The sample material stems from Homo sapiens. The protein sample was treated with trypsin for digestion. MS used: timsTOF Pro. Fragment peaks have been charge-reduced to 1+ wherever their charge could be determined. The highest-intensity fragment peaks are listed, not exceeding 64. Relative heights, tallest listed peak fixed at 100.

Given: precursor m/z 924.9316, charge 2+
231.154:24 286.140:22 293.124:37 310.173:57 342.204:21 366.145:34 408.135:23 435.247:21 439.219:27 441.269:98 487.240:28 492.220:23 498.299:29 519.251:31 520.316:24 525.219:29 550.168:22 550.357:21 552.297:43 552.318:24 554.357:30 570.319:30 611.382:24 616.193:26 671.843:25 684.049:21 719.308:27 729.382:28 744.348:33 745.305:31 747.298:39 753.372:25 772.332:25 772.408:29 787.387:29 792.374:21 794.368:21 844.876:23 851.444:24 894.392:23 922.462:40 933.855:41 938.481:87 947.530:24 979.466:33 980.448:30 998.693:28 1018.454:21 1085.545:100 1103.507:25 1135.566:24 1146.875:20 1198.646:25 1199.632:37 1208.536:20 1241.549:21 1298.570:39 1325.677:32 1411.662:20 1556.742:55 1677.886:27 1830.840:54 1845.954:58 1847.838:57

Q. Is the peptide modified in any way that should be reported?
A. Yes. The peptide carries the following: carbamidomethylation on C4.

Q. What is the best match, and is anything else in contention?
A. GSMC(cam)NTLFSDAILEYK
ID confidence: 0.99
Competing matches: none close

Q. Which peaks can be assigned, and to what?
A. 310.173 [y(2)] | 439.219 [y(3)] | 550.168 [b(5)] | 552.297 [y(4)] | 787.387 [y(13)²⁺] | 851.444 [y(7)] | 938.481 [y(8)] | 1085.545 [y(9)] | 1198.646 [y(10)] | 1556.742 [y(13)-NH3]

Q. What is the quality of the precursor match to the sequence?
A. Computed m/z 924.9290, giving +2.9 ppm error.